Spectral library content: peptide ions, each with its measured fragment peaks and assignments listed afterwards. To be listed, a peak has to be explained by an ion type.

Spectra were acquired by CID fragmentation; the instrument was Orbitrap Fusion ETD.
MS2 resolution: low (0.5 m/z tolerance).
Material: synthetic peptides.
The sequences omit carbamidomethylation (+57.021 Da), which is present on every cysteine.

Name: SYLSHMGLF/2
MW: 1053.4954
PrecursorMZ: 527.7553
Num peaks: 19
166.05 21 y1
223.07 47 a2
251.02 33 b2
364.20 11 b3
402.69 10 y7²⁺
445.29 16 b8²⁺
467.26 15 y4
484.31 13 y8²⁺
518.61 65 prec-H2O²⁺
588.30 14 b5
604.33 8 y5
691.31 40 y6
692.32 10 y6 isotope
719.40 8 b6
776.28 13 b7
804.37 100 y7
805.36 20 y7 isotope
889.40 99 b8
890.36 22 b8 isotope
Confidence in the match: 99%

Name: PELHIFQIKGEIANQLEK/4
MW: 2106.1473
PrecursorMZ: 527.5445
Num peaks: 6
477.28 100 b4
590.26 48 b5 or y15³⁺
631.32 60 y5
686.15 68 y12²⁺
702.38 53 y6
759.37 85 y13²⁺
Confidence in the match: 99%